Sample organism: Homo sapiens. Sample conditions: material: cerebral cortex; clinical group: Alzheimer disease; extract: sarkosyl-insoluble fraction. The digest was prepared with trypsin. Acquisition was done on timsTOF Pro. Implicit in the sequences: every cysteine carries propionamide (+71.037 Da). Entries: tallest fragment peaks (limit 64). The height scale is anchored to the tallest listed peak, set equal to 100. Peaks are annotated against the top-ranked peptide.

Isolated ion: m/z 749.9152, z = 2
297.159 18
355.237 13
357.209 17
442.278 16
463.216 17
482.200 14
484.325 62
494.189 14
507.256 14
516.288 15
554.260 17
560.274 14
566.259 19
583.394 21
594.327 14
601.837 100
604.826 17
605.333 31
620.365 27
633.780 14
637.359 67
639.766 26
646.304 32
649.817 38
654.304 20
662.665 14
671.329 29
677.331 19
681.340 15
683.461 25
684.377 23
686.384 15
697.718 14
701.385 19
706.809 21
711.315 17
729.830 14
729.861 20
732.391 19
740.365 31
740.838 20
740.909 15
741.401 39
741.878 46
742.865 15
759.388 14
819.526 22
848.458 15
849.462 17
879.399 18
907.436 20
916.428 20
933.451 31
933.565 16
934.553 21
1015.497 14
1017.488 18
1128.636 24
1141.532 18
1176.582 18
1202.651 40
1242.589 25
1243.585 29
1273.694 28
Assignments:
- b3, 297.159
- y4, 484.325
- y9-NH3(2+), 516.288
- b6, 566.259
- y5, 583.394
- y11(2+), 601.837
- y12(2+), 637.359
- y13(2+), 701.385
- precursor-H2O(2+), 740.909
- precursor-NH3(2+), 741.401
- y7, 819.526
- b9, 916.428
- y8, 933.565
- b10, 1015.497
- y12, 1273.694
Best candidate: PQAPGDNHVVPVLR (very high, 99%)
PTMs: none | Theoretical neutral mass: 1497.8052 Da | Mass error: +7.1 ppm | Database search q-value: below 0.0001 | From protein: Major vault protein (MVP, Q14764) | Location: 880-893 | Organism: Homo sapiens | Precursor neutral mass: 1497.816 Da | Order not fixed by the main ion series: P4-D6, H8-V9, P11-R14